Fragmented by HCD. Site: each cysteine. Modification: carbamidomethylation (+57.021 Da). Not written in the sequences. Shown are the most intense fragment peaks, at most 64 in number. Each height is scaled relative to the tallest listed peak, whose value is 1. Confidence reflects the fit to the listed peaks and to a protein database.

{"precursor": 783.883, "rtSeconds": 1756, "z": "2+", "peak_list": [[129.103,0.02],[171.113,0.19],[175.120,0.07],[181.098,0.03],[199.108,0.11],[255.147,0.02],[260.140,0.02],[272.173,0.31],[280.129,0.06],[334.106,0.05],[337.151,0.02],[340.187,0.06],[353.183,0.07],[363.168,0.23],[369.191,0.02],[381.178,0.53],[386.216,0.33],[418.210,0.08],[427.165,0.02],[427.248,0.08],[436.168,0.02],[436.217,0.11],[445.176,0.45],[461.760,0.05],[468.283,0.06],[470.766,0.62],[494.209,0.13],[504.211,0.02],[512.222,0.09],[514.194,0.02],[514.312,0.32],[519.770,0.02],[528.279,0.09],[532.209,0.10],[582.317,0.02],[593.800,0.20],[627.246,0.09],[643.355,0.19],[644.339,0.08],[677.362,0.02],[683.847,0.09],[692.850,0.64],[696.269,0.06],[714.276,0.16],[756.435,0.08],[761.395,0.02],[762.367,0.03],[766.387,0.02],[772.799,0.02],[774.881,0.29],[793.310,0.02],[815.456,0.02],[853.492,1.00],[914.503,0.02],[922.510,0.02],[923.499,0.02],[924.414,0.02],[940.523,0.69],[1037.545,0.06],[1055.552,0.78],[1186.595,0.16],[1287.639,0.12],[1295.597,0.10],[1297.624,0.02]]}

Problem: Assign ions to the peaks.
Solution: 175.120 [y1 +R] | 272.173 [y2 +P] | 386.216 [y3 +N] | 514.312 [y4 +K] | 643.355 [y5 +E] | 756.435 [y6 +L] | 853.492 [y7 +P] | 427.248 [y7^2] | 940.523 [y8 +S] | 470.766 [y8^2] | 1055.552 [y9 +D] | 528.279 [y9^2] | 1186.595 [y10 +M] | 593.800 [y10^2] | 1287.639 [y11 +T] | 692.850 [y12^2 +P] | 280.129 [b3 +(pyro)-QAP] | 381.178 [b4 +T] | 512.222 [b5 +M] | 627.246 [b6 +D] | 714.276 [b7 +S] | 924.414 [b9 +PL] | 1295.597 [b12 +EKN] | 255.147 [y2-NH3] | 369.191 [y3-NH3] | 922.510 [y8-H2O] | 923.499 [y8-NH3] | 461.760 [y8-H2O^2] | 1037.545 [y9-H2O] | 519.770 [y9-NH3^2] | 683.847 [y12-H2O^2] | 363.168 [b4-H2O] | 494.209 [b5-H2O] | 696.269 [b7-H2O] | 353.183 [a4] | 774.881 [p-H2O^2] | 171.113 [int(PT-CO)] | 181.098 [int(PT-H2O)] | 199.108 [int(PT)] | 334.106 [int(MDS)] | 340.187 [int(PLE)] | 445.176 [int(PTMD)] | 468.283 [int(PLEK)] | 532.209 [int(PTMDS)]

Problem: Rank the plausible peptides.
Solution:
1) (pyro)-QAPTMDSPLEKNPR 99%

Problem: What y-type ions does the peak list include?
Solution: y1, y2, y3, y4, y5, y6, y7, y8, y9, y10, y11 and y12.